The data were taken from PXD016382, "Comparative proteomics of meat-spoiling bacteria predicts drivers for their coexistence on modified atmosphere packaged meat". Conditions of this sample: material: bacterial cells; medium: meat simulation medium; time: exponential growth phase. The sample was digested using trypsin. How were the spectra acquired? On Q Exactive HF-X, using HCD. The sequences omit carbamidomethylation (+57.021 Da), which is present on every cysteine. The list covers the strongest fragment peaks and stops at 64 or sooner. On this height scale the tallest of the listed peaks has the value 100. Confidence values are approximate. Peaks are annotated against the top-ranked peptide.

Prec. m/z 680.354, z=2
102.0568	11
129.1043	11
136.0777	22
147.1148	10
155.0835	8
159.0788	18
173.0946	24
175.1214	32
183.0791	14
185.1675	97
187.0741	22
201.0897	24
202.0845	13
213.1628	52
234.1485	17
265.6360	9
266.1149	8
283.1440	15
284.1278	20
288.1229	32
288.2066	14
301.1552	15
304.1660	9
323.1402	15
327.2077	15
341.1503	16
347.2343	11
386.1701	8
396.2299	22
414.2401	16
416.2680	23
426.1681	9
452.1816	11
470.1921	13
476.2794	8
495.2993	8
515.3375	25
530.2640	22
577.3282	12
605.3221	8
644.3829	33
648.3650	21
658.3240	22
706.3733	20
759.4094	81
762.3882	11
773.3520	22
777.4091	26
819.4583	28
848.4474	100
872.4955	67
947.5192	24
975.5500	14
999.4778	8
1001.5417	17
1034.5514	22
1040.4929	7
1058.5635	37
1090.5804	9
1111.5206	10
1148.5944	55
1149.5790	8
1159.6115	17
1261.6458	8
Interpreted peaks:
- 102.06: a1
- 173.09: a2
- 175.12: y1
- 183.08: b2-H2O
- 201.09: b2
- 284.13: b3-H2O
- 288.12: internal TGE
- 288.21: y2
- 341.15: b4-H2O
- 416.27: y3
- 470.19: b5-H2O
- 515.34: y4
- 644.38: y5
- 759.41: y6
- 872.50: y7
- 1001.54: y8
- 1058.56: y9
- 1159.61: y10
ID: EATGELDEVQIR
Confidence in the match: secure
Modifications: none; Formula: C56H94N16O23; Explained intensity: 36%; Cleavages seen: 10 of 11; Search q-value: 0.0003; Source protein: RNA helicase transcriptional accessory protein (tex, A0A1D2LP95); Species: Brochothrix thermosphacta; Order not fixed by the main ion series: E1-A2